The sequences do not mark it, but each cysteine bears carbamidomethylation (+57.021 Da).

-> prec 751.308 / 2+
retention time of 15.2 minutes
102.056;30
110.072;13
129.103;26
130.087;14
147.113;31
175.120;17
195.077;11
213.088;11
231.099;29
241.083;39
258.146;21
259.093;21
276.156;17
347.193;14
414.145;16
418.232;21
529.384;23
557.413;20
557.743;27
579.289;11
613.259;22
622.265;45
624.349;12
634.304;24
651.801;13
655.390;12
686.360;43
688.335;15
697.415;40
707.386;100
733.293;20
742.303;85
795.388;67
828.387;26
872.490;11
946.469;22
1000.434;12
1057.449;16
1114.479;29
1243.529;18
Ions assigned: 147.113 (y1+ +K) | 276.156 (y2+ +E) | 347.193 (y3+ +A) | 418.232 (y4+ +A) | 634.304 (y6+ +SE) | 828.387 (y8+ +GH) | 1000.434 (y10+ +GD) | 1057.449 (y11+ +G) | 1114.479 (y12+ +G) | 557.743 (y12++) | 1243.529 (y13+ +E) | 622.265 (y13++) | 259.093 (b2+ +EE) | 129.103 (y1-H2O+) | 130.087 (y1-NH3+) | 258.146 (y2-H2O+) | 613.259 (y13-H2O++) | 241.083 (b2-H2O+) | 102.056 (a1+) | 231.099 (a2+) | 742.303 (parent-H2O++) | 110.072 (imm H)
Plausible peptides:
1. EEEGGGDGHSEAAEK [99%]
Modifications: none
Bonds covered: 10 of 14
Protein's organism: Homo sapiens
Neutral mass: 1500.601 Da
Order taken from the database: G6-D7, G8-H9, S10-E11

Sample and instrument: Taxonomy: Homo sapiens. Digestion of the proteins employed trypsin. Acquired with HCD fragmentation.